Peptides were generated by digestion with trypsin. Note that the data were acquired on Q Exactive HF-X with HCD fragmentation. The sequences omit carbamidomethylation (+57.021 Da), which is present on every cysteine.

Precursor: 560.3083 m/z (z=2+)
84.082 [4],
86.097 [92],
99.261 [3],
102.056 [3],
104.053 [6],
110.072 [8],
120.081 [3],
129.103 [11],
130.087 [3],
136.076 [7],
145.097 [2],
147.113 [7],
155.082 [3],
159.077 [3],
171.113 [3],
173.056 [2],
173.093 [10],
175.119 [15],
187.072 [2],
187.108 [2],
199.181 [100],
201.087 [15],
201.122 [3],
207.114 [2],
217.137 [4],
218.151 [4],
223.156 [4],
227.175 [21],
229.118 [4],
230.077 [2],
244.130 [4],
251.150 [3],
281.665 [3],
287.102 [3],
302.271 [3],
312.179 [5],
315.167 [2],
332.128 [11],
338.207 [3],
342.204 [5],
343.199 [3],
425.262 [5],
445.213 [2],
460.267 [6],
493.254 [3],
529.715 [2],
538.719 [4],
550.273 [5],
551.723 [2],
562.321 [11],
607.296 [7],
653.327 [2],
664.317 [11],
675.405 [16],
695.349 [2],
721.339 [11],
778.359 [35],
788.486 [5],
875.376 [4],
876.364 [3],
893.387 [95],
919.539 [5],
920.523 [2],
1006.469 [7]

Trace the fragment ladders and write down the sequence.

Given a precursor m/z of 560.3083 and a charge of 2+, the neutral mass equals 1118.602 Da.

y ions in order from the C-terminus, measured from water plus a proton (19.018):
y1 175.119: +156.101 = R
y2 312.179: +137.060 = H
y3 425.262: +113.083 = L/I
y4 562.321: +137.059 = H
y5 675.405: +113.084 = L/I
y6 788.486: +113.081 = L/I
y7 919.539: +131.053 = M
Intact peptide (MH+) less the final y ion: 200.07 = perhaps A + E (order unknown)

b-ion ladder, read starting at the N-terminus, from a single proton (1.007):
b2 201.087: +200.080 = perhaps A + E (order unknown)
b3 332.128: +131.041 = M
b4 445.213: +113.085 = L/I
b6 695.349: +250.136 = perhaps H + L/I (order unknown)
From the last b ion to the whole peptide (MH+, less water): 406.25 = unidentified residues

What the steps support is [200.080]MLLHLHR; they leave the rest open. I and L are not distinguished.

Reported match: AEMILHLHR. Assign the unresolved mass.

AE weighs 200.080, for the gap of 200.080.
Its calculated mass is 1118.602 Da, and the precursor gives 1118.602.

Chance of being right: 0.99
Fragment annotation:
mz,ion
86.097,Imm-L/I
675.405,y5+
175.119,y1+
201.087,b2+
332.128,b3+
562.321,y4+
173.093,a2+
110.072,Imm-H
460.267,y7++
104.053,Imm-M
788.486,y6+
312.179,y2+
425.262,y3+
919.539,y7+
338.207,y5++
102.056,Imm-E
281.665,y4++
445.213,b4+
695.349,b6+
Looks chimeric with: IIDGGGGGGGGFR, 2+, precursor 560.28. Ions: b2+ 227.175, b3+ 342.204, y5+ 493.254, y6+ 550.273, y7+ 607.296, y8+ 664.317, y9+ 721.339, y10+ 778.359, y11+ 893.387, y12+ 1006.469